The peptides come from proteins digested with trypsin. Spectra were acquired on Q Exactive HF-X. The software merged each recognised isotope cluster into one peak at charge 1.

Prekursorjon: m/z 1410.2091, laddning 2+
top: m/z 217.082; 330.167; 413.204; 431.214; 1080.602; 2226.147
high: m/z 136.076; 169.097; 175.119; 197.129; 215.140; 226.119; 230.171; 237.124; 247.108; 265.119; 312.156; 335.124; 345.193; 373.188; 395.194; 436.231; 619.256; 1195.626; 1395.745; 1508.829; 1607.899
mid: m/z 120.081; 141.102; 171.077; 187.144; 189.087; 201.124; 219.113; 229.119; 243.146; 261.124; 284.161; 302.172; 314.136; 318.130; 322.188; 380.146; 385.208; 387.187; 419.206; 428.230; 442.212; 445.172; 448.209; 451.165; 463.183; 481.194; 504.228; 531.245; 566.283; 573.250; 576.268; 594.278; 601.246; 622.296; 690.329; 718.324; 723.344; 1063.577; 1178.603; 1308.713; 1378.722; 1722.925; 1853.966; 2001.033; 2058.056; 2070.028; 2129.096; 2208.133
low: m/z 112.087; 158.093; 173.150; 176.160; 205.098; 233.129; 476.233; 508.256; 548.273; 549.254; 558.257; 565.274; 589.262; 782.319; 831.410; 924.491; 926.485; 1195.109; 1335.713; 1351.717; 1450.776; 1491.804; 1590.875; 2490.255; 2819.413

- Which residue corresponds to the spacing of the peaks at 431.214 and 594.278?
  Subtraction gives 163.064, which matches the residue mass of tyrosine (Y) (163.063).

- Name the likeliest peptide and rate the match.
  1) TDITYPAGFMDVISIDK[TMT6plex]TGENFR - 0.99

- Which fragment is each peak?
    175.119 y1
  322.188 y2
  436.231 y3
  565.274 y4
  622.296 y5
  723.344 y6
  1080.602 y7
  1195.626 y8
  1308.713 y9
  1395.745 y10
  1508.829 y11
  1607.899 y12
  1722.925 y13
  1853.966 y14
  2001.033 y15
  2058.056 y16
  2129.096 y17
  2226.147 y18
  1195.109 y19^2
  2490.255 y20
  217.082 b2
  330.167 b3
  431.214 b4
  594.278 b5
  158.093 y1-NH3
  419.206 y3-NH3
  1063.577 y7-NH3
  1178.603 y8-NH3
  1378.722 y10-NH3
  1491.804 y11-NH3
  1590.875 y12-NH3
  2208.133 y18-H2O
  312.156 b3-H2O
  413.204 b4-H2O
  576.268 b5-H2O
  189.087 a2
  302.172 a3
  566.283 a5
  2819.413 prec
  141.102 internal-PA-CO
  169.097 internal-PA
  187.144 internal-IT-CO
  197.129 internal-IT-H2O
  201.124 internal-IS
  205.098 internal-GF
  215.140 internal-IT
  226.119 internal-PAG
  229.119 internal-DI
  233.129 internal-YP-CO
  237.124 internal-TY-CO
  247.108 internal-TY-H2O
  261.124 internal-YP
  265.119 internal-TY
  373.188 internal-PAGF
  451.165 internal-GFMD
  504.228 internal-PAGFM
  619.256 internal-PAGFMD
  112.087 R-NH3 immonium
  120.081 F immonium
  136.076 Y immonium
  230.171 tag ion

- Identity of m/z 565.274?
  Assignment for m/z 565.274: y4, i.e. the last 4 residues (ENFR), charge 1+.

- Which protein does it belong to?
  Small ribosomal subunit protein eS4, X isoform (RPS4X, P62701), residues 78 to 100.

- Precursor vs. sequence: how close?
  Expected m/z 1410.2098; deviation -0.5 ppm.